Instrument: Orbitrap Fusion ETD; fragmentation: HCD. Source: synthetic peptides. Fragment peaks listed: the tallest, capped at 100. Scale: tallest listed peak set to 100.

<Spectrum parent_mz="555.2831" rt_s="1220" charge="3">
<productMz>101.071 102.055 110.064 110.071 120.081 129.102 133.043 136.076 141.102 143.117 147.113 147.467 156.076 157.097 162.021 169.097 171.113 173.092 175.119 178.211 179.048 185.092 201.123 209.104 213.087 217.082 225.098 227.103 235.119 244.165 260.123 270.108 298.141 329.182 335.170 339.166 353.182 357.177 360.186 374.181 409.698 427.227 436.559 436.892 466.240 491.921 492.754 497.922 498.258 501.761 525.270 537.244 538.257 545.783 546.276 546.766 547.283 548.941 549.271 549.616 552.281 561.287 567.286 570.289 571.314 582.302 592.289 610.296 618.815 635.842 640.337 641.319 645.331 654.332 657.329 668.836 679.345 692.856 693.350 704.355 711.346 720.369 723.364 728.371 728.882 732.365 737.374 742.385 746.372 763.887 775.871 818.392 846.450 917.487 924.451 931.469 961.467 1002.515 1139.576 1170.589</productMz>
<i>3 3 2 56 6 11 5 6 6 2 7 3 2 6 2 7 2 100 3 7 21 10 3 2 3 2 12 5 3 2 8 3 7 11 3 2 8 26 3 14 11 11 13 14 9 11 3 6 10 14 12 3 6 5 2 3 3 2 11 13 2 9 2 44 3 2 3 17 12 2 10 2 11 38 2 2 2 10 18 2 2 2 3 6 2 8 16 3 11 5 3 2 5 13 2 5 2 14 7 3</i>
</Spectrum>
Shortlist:
1. HSASNLHALAHPAPSPG (99%)
Bond coverage: 12 of 16 | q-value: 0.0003 | Order not shown by the fragments: A3-L6, P16-G17
Interpreted peaks: y(2) 173.092, immonium H 110.071, b(11)++ 570.289, b(13)++ 654.332, y(4) 357.177, b(6) 610.296, b(15)-H2O++ 737.374, b(7)++ 374.181, b(10) 1002.515, b(10)++ 501.761, y(10) 917.487, precursor-NH3+++ 549.616, b(2) 225.098, y(6) 525.270, b(12)++ 618.815, b(13)-H2O++ 645.331, b(15)++ 746.372, b(8)++ 409.698, precursor-H2O+++ 549.271, int. PS 185.092, b(11)-H2O++ 561.287, b(9)++ 466.240, int. PAPS 353.182, y(3) 260.123, int. PA 169.097, b(11) 1139.576, int. PS-CO 157.097, int. PA-CO 141.102, y(16)++ 763.887, y(9) 846.450, b(9) 931.469, b(10)-H2O++ 492.754, b(6)-H2O 592.289, int. HP 235.119, a(6) 582.302, y(15)++ 720.369, b(8) 818.392, int. HA 209.104, y(4)-H2O 339.166